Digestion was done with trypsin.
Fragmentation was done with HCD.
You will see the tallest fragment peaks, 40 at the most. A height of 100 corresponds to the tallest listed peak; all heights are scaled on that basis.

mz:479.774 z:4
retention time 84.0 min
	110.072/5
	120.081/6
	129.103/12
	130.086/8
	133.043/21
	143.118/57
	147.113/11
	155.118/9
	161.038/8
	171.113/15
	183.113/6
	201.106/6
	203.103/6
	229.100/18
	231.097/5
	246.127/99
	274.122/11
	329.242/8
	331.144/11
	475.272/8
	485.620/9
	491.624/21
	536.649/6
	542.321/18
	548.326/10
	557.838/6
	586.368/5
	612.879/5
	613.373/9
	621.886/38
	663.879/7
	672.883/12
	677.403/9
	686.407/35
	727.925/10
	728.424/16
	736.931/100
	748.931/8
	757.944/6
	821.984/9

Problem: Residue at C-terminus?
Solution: Lysine, symbol K.

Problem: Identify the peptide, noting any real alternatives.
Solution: C(cam)LGLTEAQTRELRLKK [0.99]

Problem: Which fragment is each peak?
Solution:
y_12^2	736.93
a_2	246.13
internal-LG-28	143.12
y_10^2	621.89
y_11^2	686.41
y_12^3	491.62
a_1	133.04
y_12-17^2	728.42
internal-LG	171.11
y_1-18	129.10
b_3	331.14
b_2	274.12
y_1	147.11
y_12-18^2	727.93
y_14^3	548.33
y_14^2	821.98
y_11-18^2	677.40
y_10-17^2	613.37
y_1-17	130.09
y_5^2	329.24
parent-18^4	475.27
internal-TE-28	203.10
y_9^2	586.37
y_10-18^2	612.88
internal-TE	231.10

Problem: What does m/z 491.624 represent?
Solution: For m/z 491.624, the assignment is y_12^3: the last 12 residues (TEAQTRELRLKK), charge 3+.

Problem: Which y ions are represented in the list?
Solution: y1, y5, y9, y10, y11, y12 and y14.

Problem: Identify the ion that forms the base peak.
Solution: The signal at m/z 736.931 corresponds to y_12^2, namely the last 12 residues (TEAQTRELRLKK), charge 2+.

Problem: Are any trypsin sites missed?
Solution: The enzyme failed to cut after R10, R13 and K15, giving a count of 3.